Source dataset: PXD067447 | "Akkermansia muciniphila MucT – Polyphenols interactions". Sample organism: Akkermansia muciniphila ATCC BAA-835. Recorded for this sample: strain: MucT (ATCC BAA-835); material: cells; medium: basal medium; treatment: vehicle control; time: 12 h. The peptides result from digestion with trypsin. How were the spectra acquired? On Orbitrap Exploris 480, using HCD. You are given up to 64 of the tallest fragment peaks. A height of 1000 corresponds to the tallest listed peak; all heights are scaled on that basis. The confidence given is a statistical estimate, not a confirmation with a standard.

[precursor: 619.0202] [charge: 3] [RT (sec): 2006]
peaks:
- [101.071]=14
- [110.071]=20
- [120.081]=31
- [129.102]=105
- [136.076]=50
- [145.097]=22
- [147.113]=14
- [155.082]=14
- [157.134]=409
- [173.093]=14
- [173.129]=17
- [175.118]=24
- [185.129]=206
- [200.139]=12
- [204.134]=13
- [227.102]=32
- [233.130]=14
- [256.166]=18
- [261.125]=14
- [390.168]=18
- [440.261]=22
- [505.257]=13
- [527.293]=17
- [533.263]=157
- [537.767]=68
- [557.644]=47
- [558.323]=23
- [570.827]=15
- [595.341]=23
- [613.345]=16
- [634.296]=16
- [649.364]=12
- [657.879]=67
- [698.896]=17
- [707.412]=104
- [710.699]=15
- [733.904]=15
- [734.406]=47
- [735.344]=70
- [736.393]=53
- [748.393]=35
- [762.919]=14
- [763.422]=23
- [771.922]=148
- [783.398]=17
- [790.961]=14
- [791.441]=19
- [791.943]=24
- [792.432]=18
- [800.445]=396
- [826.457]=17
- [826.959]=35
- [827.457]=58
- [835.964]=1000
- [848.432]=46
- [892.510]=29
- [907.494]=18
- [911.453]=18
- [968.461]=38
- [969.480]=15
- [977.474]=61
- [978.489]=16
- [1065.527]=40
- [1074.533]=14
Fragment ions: y(1) at 147.113; y(2) at 204.134; y(12)²⁺ at 657.879; y(13)²⁺ at 707.412; y(15)²⁺ at 800.445; y(16)²⁺ at 835.964; y(16)³⁺ at 557.644; y(17)²⁺ at 892.510; y(17)³⁺ at 595.341; b(2) at 185.129; b(3) at 256.166; b(16)²⁺ at 826.457; y(1)-H2O at 129.102; y(12)-NH3²⁺ at 649.364; y(13)-NH3²⁺ at 698.896; y(14)-NH3²⁺ at 763.422; y(15)-H2O²⁺ at 791.441; y(16)-H2O²⁺ at 826.959; y(16)-NH3²⁺ at 827.457; a(2) at 157.134; parent-NH3³⁺ at 613.345; y(15)-H2O²⁺ 13C at 791.943
Peptide call: ALAGEVAELIRTRAAEGK 90%
Modified residues: none
Monoisotopic mass: 1854.0323 Da
Precursor error: +3.5 ppm
Bond coverage: 7 of 17
Protein match: Glucosamine-6-phosphate deaminase (nagB, B2UN29)
Location: 71-88
Protein's organism: Akkermansia muciniphila
Order not fixed by the main ion series: G4-E5, A7-E16